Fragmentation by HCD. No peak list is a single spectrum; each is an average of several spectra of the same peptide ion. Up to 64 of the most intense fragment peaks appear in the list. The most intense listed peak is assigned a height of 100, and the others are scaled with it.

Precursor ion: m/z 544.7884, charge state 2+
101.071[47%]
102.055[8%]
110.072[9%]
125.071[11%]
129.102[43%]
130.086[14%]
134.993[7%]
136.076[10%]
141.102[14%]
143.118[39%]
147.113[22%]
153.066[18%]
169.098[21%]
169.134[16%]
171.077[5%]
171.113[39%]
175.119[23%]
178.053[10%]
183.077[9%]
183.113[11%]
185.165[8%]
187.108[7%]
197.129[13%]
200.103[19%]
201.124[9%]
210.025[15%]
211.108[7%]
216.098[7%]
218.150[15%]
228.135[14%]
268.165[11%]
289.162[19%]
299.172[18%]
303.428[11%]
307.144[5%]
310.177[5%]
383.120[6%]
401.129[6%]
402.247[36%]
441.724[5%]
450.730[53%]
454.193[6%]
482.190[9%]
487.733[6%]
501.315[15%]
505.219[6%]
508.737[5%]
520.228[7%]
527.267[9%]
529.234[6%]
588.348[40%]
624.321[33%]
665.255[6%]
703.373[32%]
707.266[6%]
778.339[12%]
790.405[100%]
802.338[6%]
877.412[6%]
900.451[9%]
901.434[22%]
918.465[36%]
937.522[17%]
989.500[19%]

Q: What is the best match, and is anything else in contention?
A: VAQSDSVINR, probability 99%

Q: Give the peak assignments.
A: 101.071 = immonium Q, 143.118 = a2, 169.098 = internal SV-H2O, 171.113 = b2, 175.119 = y1, 187.108 = internal SV, 200.103 = internal AQ, 216.098 = internal QS, 228.135 = internal IN, 289.162 = y2, 299.172 = b3, 402.247 = y3, 450.730 = y8-H2O^2, 501.315 = y4, 588.348 = y5, 703.373 = y6, 790.405 = y7, 900.451 = y8-H2O, 901.434 = y8-NH3, 918.465 = y8, 989.500 = y9

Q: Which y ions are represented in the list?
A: y1, y2, y3, y4, y5, y6, y7, y8 and y9.

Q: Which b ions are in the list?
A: b2 and b3.

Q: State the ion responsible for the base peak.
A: m/z 790.405 represents y7, namely the last 7 residues (SDSVINR), charge 1+.

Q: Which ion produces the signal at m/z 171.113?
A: At m/z 171.113 the ion is b2, which denotes the first 2 residues (VA), charge 1+.